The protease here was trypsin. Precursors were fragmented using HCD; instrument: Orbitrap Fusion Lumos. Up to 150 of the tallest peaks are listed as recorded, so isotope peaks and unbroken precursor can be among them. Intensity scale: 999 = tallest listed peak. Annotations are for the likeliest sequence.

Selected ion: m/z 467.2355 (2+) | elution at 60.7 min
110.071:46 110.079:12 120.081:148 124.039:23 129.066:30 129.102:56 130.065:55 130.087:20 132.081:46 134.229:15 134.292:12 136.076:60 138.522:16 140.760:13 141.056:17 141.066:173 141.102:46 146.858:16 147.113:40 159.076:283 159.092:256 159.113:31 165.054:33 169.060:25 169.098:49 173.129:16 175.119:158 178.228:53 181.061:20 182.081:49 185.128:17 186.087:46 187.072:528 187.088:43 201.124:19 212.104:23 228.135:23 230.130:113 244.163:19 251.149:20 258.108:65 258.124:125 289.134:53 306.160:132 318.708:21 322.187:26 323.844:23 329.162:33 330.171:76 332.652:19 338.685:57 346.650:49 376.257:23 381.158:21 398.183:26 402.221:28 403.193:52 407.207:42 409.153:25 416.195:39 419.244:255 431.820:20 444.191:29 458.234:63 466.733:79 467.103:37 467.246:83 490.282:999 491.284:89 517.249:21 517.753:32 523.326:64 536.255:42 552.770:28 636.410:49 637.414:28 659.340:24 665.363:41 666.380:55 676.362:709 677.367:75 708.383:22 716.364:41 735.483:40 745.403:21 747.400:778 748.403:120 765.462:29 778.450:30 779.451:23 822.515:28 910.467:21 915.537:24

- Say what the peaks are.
  175.12 y1; 306.16 y2; 419.24 y3; 490.28 y4; 676.36 y5; 338.69 y5++; 747.40 y6; 187.07 b2; 258.11 b3; 444.19 b4; 289.13 y2-NH3; 402.22 y3-NH3; 659.34 y5-NH3; 330.17 y5-NH3++; 169.06 b2-H2O; 159.08 a2; 416.20 a4; 458.23 precursor-H2O++; 185.13 internal AL; 230.13 internal AW-CO; 258.12 internal AW; 329.16 internal AWA; 159.09 immonium W; 491.28 y4 isotope; 677.37 y5 isotope; 748.40 y6 isotope

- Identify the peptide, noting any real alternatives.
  {"GEAWALMR": 0.99}

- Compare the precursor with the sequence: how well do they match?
  Calc. m/z 467.2342, error +2.8 ppm.

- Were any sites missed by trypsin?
  None.

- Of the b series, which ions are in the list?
  b2, b3 and b4.

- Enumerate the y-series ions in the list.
  y1, y2, y3, y4, y5 and y6.